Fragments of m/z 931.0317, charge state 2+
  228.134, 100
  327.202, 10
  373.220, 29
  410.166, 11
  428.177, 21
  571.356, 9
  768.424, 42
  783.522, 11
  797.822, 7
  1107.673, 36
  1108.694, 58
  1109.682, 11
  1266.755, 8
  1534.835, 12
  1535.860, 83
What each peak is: 373.22 -> y3; 571.36 -> y5; 783.52 -> y7; 1107.67 -> y10; 1534.84 -> y15; 228.13 -> b2; 327.20 -> b3; 428.18 -> internal PGDGT
Assignment: VQVPGDGTPQVLVVVPTR - 90%
Modified residues: none
Theoretical neutral mass: 1860.0469 Da
Precursor error: +1.0 ppm
Explained intensity: 51%
Cleavages seen: 6 of 17
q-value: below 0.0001
Protein: RNA helicase (RAM_05630, A0A9R0NS15)
Species: Amycolatopsis mediterranei
Residues whose order the peaks leave open: V1-Q2, P4-T8, P9-V11, L12-V13, P16-R18

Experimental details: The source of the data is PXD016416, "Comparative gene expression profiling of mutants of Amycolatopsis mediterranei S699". Derived from Amycolatopsis mediterranei S699. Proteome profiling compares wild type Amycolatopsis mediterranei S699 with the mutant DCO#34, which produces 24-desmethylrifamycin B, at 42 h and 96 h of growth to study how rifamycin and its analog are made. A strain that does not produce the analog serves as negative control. The sample: material: cells. The sample was digested using trypsin. Instrument | Q Exactive.